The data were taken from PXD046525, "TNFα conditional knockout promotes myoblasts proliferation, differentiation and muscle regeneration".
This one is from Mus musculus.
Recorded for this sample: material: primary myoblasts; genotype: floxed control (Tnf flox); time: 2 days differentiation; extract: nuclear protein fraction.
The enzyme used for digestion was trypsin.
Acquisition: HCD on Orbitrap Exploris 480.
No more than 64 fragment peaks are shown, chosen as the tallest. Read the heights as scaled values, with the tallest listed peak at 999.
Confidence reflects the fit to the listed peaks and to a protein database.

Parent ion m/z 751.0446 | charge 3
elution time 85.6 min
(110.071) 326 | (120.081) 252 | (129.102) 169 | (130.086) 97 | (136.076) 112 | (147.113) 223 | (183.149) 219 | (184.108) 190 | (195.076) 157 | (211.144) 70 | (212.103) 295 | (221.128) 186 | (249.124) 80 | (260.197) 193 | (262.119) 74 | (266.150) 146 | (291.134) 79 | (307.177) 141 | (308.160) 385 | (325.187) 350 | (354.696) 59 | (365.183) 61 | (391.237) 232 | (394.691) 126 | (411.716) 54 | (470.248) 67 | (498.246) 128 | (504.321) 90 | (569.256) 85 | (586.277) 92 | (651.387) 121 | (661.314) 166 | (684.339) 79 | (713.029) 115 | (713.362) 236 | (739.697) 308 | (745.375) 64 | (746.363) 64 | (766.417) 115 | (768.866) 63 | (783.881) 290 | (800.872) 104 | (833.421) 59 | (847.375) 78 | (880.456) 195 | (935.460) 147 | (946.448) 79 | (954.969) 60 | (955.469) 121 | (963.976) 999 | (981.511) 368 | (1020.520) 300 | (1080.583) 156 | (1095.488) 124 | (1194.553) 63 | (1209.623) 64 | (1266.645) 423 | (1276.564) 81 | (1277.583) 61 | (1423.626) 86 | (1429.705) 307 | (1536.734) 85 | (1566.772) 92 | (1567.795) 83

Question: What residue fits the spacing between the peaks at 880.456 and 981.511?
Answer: The match is threonine (T): gap 101.055, residue mass 101.048.

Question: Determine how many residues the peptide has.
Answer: 20 residues.

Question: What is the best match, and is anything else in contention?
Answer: NPLGGFVHYGEVTNDFIMLK (confident)

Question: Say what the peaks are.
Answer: 147.113 -> y1, 260.197 -> y2, 391.237 -> y3, 504.321 -> y4, 651.387 -> y5, 766.417 -> y6, 880.456 -> y7, 981.511 -> y8, 1080.583 -> y9, 1209.623 -> y10, 1266.645 -> y11, 1429.705 -> y12, 1566.772 -> y13, 783.881 -> y13^2, 833.421 -> y14^2, 935.460 -> y16^2, 963.976 -> y17^2, 1020.520 -> y18^2, 713.029 -> y19^3, 212.103 -> b2, 325.187 -> b3, 411.716 -> b8^2, 586.277 -> b11^2, 800.872 -> b15^2, 129.102 -> y1-18, 130.086 -> y1-17, 954.969 -> y17-18^2, 955.469 -> y17-17^2, 195.076 -> b2-17, 307.177 -> b3-18, 308.160 -> b3-17, 365.183 -> b4-17, 184.108 -> a2, 745.375 -> precursor-17^3, 183.149 -> int PL-28, 211.144 -> int PL, 262.119 -> int GGF, 110.071 -> immonium H, 120.081 -> immonium F, 136.076 -> immonium Y, 713.362 -> y19^3 isotope